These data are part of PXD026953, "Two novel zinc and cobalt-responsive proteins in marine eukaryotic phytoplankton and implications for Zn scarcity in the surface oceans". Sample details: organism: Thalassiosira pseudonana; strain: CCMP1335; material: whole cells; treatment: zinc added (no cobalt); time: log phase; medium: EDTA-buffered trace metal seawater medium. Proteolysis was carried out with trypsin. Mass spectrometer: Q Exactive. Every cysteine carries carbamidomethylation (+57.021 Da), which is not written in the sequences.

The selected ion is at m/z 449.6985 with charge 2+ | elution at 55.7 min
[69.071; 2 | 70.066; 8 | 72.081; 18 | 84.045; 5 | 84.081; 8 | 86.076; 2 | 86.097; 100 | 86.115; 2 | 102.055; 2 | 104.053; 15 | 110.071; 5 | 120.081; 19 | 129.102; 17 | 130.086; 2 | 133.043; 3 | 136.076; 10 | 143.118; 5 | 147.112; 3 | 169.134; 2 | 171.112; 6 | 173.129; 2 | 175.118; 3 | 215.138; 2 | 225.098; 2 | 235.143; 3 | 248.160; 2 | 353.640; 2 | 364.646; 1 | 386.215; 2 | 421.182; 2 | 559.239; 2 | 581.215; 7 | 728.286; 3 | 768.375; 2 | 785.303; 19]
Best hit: IGFCCNK
P(correct): 0.99
Elemental formula: C37H59N11O11S2
Monoisotopic mass: 897.3837 Da
Matched intensity: 68%
Bonds covered: 5 of 6
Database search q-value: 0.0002
Measured neutral mass: 897.382 Da
Order not fixed by the main ion series: C5-N6
Assignments: 84.081 is immonium K-NH3; 86.097 is immonium L/I; 120.081 is immonium F; 129.102 is y1-H2O; 130.086 is y1-NH3; 133.043 is immonium C(cam); 143.118 is a2; 147.112 is y1; 171.112 is b2; 364.646 is y5^2; 421.182 is y3; 581.215 is y4; 728.286 is y5; 785.303 is y6